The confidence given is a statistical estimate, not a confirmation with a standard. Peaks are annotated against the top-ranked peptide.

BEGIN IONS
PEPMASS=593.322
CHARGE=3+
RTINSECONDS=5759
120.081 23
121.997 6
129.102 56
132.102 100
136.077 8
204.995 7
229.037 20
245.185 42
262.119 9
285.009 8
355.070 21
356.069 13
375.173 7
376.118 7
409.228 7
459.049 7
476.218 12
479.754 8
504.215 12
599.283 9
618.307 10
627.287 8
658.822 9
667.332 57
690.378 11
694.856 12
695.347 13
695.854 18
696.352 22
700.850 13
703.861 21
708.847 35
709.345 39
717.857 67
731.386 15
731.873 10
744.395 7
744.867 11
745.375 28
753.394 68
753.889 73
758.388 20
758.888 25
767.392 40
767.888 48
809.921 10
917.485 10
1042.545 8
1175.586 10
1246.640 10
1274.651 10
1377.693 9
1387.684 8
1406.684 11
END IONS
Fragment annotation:
mz,ion
132.10,y1
245.19,y2
375.17,b3
504.22,b4
667.33,b11^2+
717.86,b12^2+
767.39,b13^2+
599.28,b5-18
658.82,b11-17^2+
708.85,b12-18^2+
709.35,b12-17^2+
758.39,b13-18^2+
758.89,b13-17^2+
476.22,a4
376.12,int MDE
120.08,imm F
767.89,b13^2+ isotope
What it could be: {"KMDELQLFRGDTVLL": "probable, 90%"}
Formula: C79H132N20O24S
Calculated mass: 1776.9444 Da
Bonds covered: 6 of 14
From protein: Transitional endoplasmic reticulum ATPase (VCP, P55072)
Protein positions: 45-59
Species: Homo sapiens
Order not shown by the fragments: K1-D3, L5-D11

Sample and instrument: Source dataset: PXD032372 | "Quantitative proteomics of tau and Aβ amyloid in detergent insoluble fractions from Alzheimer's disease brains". Sample from Homo sapiens. Sample conditions: material: frontal cortex; clinical group: Alzheimer's disease. Digestion of the proteins employed Lys-N. Spectra were acquired by HCD fragmentation; the instrument was Orbitrap Eclipse.